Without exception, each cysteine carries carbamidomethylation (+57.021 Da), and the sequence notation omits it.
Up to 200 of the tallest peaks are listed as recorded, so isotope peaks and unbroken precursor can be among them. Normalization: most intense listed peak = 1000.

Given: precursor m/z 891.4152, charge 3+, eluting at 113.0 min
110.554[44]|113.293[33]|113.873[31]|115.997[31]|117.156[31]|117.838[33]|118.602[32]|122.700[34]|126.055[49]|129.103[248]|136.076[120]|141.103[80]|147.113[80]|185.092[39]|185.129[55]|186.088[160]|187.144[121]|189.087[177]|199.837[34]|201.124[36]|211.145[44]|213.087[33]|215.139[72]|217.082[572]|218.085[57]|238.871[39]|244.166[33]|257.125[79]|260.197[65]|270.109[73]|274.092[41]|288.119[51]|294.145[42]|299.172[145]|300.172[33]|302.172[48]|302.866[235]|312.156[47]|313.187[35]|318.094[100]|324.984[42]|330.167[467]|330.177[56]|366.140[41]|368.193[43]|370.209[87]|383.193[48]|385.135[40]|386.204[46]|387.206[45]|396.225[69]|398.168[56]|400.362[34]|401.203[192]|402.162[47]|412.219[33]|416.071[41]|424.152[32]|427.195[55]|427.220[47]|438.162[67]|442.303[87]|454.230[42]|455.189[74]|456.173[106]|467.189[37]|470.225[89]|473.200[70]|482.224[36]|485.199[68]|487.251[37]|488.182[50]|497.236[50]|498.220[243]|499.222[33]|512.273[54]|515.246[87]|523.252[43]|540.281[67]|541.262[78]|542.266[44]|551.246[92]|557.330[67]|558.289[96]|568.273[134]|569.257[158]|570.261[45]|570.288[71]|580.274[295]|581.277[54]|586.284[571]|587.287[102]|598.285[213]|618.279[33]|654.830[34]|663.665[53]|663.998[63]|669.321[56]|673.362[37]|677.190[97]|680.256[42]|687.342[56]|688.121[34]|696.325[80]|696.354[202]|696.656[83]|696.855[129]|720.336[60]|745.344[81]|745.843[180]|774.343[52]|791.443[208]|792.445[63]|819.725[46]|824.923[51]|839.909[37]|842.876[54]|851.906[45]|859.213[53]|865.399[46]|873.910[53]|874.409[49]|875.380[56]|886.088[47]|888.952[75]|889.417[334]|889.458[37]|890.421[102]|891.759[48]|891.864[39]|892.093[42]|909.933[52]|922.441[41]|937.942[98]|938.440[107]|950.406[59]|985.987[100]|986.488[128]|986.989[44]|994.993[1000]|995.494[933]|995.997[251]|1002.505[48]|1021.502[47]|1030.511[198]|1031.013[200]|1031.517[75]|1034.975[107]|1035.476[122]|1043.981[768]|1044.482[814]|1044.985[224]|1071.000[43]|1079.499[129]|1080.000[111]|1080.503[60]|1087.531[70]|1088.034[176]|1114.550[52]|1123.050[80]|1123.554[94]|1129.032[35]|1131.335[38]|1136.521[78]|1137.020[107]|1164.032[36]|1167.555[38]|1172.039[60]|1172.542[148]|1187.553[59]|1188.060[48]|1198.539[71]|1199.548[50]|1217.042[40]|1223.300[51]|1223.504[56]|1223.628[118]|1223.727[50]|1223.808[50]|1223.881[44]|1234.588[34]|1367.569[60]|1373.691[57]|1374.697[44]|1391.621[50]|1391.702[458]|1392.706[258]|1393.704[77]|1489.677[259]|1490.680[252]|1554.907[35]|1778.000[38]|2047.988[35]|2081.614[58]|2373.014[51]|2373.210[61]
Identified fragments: 147.113 y(1)+ | 260.197 y(2)+ | 427.195 y(3)+ | 540.281 y(4)+ | 889.417 y(7)+ | 1002.505 y(8)+ | 1489.677 y(12)+ | 745.344 y(12)++ | 873.910 y(15)++ | 937.942 y(17)++ | 1043.981 y(19)++ | 1079.499 y(20)++ | 1136.521 y(21)++ | 1172.039 y(22)++ | 217.082 b(2)+ | 330.167 b(3)+ | 401.203 b(4)+ | 515.246 b(5)+ | 586.284 b(6)+ | 129.103 y(1)-H2O+ | 442.303 y(4)-H3PO4+ | 523.252 y(4)-NH3+ | 557.330 y(5)-H3PO4+ | 791.443 y(7)-H3PO4+ | 396.225 y(7)-H3PO4++ | 1391.702 y(12)-H3PO4+ | 696.354 y(12)-H3PO4++ | 824.923 y(15)-H3PO4++ | 865.399 y(15)-NH3++ | 888.952 y(17)-H3PO4++ | 994.993 y(19)-H3PO4++ | 1034.975 y(19)-H2O++ | 1030.511 y(20)-H3PO4++ | 1087.531 y(21)-H3PO4++ | 1123.050 y(22)-H3PO4++ | 312.156 b(3)-H2O+ | 383.193 b(4)-H2O+ | 497.236 b(5)-H2O+ | 498.220 b(5)-NH3+ | 568.273 b(6)-H2O+ | 569.257 b(6)-NH3+ | 189.087 a(2)+ | 302.172 a(3)+ | 487.251 a(5)+ | 558.289 a(6)+ | 185.092 int(PD-CO) | 185.129 int(IA) | 186.088 int(AN) | 201.124 int(SL) | 211.145 int(LP) | 213.087 int(PD) | 257.125 int(ANA) | 270.109 int(PDG) | 299.172 int(IAN) | 370.209 int(IANA) | 398.168 int(NAPD) | 485.199 int(PDGAGS) | 488.182 int(PCTE) | 218.085 b(2)+ iso1 | 300.172 int(IAN) iso1 | 499.222 b(5)-NH3+ iso1 | 570.261 b(6)-NH3+ iso1 | 587.287 b(6)+ iso1 | 696.855 y(12)-H3PO4++ iso1 | 792.445 y(7)-H3PO4+ iso1 | 874.409 y(15)++ iso1 | 889.458 y(17)-H3PO4++ iso1 | 890.421 y(7)+ iso1 | 938.440 y(17)++ iso1 | 995.494 y(19)-H3PO4++ iso1 | 995.997 y(19)-H3PO4++ iso2 | 1031.013 y(20)-H3PO4++ iso1 | 1031.517 y(20)-H3PO4++ iso2 | 1035.476 y(19)-H2O++ iso1 | 1044.482 y(19)++ iso1 | 1044.985 y(19)++ iso2 | 1080.000 y(20)++ iso1 | 1080.503 y(20)++ iso2 | 1088.034 y(21)-H3PO4++ iso1 | 1123.554 y(22)-H3PO4++ iso1 | 1137.020 y(21)++ iso1 | 1172.542 y(22)++ iso1 | 1392.706 y(12)-H3PO4+ iso1 | 1393.704 y(12)-H3PO4+ iso2 | 1490.680 y(12)+ iso1
Rank 1: SEIANAPDGAGSLPCTELPHDLS(ph)LK
P(correct): 99%
Close rivals: -
Precursor error: +1.4 ppm
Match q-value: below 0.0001
Organism: Homo sapiens
Measured neutral mass: 2671.224 Da

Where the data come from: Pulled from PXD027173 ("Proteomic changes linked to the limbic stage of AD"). Organism: Homo sapiens. Digestion protease: trypsin. The instrument was Q Exactive HF, and the fragmentation method was HCD.